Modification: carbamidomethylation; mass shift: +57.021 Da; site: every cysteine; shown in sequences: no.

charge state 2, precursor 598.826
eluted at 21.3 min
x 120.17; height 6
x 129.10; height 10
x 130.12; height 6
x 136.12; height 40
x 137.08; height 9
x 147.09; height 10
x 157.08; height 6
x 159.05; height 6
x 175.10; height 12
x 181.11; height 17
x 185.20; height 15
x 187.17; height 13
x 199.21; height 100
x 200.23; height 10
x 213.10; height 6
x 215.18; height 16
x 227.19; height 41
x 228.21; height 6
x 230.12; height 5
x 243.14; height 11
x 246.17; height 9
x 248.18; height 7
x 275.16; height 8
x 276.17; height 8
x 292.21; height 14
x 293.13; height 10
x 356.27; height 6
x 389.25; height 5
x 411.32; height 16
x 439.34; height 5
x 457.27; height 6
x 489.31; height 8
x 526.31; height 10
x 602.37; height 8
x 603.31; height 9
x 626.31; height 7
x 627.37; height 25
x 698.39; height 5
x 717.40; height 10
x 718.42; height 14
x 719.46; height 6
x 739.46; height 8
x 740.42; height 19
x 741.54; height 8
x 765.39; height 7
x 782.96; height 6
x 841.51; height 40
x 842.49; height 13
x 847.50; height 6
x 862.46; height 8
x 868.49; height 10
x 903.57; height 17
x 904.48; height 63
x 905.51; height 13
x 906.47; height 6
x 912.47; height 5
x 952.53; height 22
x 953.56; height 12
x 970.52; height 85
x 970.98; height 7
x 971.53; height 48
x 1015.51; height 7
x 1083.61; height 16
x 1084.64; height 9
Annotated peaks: 147.09 y1+ +K, 248.18 y2+ +T, 411.32 y3+ +Y, 526.31 y4+ +D, 627.37 y5+ +T, 740.42 y6+ +I, 841.51 y7+ +T, 970.52 y8+ +E, 1083.61 y9+ +I, 227.19 b2+ +II, 356.27 b3+ +E, 457.27 b4+ +T, 129.10 y1-H2O+, 230.12 y2-H2O+, 952.53 y8-H2O+, 439.34 b4-H2O+, 199.21 a2+, 136.12 Imm-Y, 741.54 y6+ isotope, 842.49 y7+ isotope, 953.56 y8-H2O+ isotope, 1084.64 y9+ isotope
Candidates, best first:
1) IIETITDYTK (0.99)
Elemental formula: C54H89N11O19
Share of listed intensity explained: 52%
Bonds covered: 9 of 9
Species: Nitrosopumilus maritimus
Order not shown by the fragments: none

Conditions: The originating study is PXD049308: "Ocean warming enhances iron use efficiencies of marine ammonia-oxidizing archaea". The sample comes from Nitrosopumilus maritimus SCM1. Conditions of this sample: strain: SCM1; material: whole cells; medium: trace metal clean medium with 1 mM ammonia. Peptides were produced with trypsin as the protease. These spectra were measured on Orbitrap Fusion. Fragment m/z values are accurate only to about 0.5.